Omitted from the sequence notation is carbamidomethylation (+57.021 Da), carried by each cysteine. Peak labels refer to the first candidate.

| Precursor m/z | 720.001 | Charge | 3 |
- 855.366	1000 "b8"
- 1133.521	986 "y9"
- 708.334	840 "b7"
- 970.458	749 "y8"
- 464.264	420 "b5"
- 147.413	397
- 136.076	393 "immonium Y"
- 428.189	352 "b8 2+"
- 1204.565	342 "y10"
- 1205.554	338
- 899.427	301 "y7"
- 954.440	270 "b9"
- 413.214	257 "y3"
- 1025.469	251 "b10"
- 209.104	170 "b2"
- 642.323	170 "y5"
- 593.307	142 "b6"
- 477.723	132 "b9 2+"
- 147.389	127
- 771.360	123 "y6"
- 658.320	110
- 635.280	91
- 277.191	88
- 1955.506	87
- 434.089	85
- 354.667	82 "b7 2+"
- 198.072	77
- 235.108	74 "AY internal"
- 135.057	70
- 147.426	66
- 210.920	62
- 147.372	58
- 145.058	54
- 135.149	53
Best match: HAAAIEDM(ox)VAYAQETQHEK, secure, 99%
Share of listed intensity explained: 80%
Backbone bonds with an ion: 12 of 18
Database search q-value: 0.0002
From protein: 26S proteasome non-ATPase regulatory subunit 1 (LOC118267453, A0A2H1W0Q6)
Residues: 528-546
Residues the ladder does not order: H1-A2, A3-I5, T15-Q16, H17-K19

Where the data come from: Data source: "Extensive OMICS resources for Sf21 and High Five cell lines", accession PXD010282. Species listed for the study: Spodoptera frugiperda and Trichoplusia ni. Recorded for this sample: strain: High Five; material: cells; extract: tryptic peptides, high pH reversed-phase prefractionated; method: MaxQuant Andromeda peak list, HCD FTMS. The proteins underwent trypsin digestion. Fragments with a clear isotope pattern were recalculated as singly charged ions.